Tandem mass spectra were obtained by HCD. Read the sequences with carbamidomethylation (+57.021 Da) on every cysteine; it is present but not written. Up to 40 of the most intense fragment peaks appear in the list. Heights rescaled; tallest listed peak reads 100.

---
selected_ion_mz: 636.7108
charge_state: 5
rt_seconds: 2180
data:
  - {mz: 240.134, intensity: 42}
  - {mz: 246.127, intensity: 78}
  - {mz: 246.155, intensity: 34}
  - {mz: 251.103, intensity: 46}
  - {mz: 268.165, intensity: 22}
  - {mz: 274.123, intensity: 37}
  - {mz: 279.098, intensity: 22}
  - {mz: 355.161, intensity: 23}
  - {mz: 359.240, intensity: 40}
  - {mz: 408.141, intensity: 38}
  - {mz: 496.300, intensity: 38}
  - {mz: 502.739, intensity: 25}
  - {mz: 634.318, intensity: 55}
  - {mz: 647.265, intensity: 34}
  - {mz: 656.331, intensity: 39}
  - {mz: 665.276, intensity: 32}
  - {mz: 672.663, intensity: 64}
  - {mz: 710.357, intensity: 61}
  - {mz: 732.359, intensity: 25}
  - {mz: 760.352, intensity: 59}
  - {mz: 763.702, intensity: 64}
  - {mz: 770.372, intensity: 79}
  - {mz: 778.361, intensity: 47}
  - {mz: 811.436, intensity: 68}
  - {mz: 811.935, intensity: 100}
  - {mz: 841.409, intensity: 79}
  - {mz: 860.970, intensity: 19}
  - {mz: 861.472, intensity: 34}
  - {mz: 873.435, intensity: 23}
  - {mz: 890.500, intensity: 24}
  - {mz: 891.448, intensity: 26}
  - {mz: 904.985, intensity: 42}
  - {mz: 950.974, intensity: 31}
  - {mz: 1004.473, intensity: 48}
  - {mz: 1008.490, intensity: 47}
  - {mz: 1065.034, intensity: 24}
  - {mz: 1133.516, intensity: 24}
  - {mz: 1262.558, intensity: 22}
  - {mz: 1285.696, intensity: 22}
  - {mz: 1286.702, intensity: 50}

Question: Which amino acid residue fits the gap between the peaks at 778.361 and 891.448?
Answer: Difference 113.087, in line with leucine or isoleucine (L/I) (residue mass 113.084).

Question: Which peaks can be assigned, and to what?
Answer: y2 +AR at 246.155; y3 +L at 359.240; y4 +H at 496.300; y5 +C at 656.331; y6 +N at 770.372; y7 +A at 841.409; y8 +Y at 1004.473; y8++ at 502.739; y9 +E at 1133.516; y10 +E at 1262.558; y16++ at 950.974; y16+++ at 634.318; y17++ +D at 1008.490; y17+++ at 672.663; y18++ +L at 1065.034; y18+++ at 710.357; y19+++ +C at 763.702; b5 at 665.276; b6 +L at 778.361; b7 +L at 891.448; b2-H2O at 240.134; b3-H2O at 355.161; b5-H2O at 647.265; b6-H2O at 760.352; b7-H2O at 873.435; int LC-CO at 246.127; int DY-CO at 251.103; int LC at 274.123; int DY at 279.098; int DYE at 408.141

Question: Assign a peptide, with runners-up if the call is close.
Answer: EKDYELLCLDGTRKPVEEYANCHLAR - 99%

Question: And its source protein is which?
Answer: Serotransferrin (TF, P02787), residues 575 to 600.

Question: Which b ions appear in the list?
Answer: b5, b6 and b7.

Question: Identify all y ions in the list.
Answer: y2, y3, y4, y5, y6, y7, y8, y9, y10, y16, y17, y18 and y19.

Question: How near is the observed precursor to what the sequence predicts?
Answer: Calculation gives m/z 636.7108, hence an error of 0.0 ppm.